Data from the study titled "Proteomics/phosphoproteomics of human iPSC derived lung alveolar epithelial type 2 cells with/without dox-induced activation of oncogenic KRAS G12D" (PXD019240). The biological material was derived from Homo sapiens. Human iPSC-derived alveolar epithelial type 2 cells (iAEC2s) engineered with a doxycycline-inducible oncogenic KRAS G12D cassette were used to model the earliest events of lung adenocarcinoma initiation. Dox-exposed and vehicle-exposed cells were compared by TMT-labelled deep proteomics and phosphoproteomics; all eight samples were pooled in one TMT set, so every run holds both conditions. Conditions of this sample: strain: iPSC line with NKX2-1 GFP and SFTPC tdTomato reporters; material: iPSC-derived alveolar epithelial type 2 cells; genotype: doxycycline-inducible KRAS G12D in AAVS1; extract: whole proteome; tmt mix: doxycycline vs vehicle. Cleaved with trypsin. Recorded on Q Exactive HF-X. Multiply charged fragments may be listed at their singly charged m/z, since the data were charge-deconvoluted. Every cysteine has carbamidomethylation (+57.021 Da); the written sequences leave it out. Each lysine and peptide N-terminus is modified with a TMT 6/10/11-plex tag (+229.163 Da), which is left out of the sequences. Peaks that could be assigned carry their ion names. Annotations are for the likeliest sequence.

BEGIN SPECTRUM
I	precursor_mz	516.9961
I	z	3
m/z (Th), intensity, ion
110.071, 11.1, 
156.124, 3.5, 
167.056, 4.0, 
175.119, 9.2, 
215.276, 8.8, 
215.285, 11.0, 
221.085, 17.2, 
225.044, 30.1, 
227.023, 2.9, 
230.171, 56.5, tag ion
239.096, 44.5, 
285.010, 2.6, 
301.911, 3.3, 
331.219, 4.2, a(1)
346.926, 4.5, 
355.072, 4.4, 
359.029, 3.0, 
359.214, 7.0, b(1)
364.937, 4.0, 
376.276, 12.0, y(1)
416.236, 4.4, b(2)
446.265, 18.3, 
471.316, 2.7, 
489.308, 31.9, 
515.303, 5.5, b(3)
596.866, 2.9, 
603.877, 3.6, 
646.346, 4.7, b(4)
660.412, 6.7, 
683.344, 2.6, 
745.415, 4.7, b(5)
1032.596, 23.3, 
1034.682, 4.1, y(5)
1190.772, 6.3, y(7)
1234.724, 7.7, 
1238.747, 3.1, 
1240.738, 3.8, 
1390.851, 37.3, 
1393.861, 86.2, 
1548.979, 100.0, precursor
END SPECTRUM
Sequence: EGVMVAKK, probability 90%
Formula: C61[13C]12H128N13[15N]3O17S | Mass error: -0.8 ppm | Matched intensity: 35% | Bonds covered: 6 of 7 | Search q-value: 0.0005 | Residues the ladder does not order: A6-K7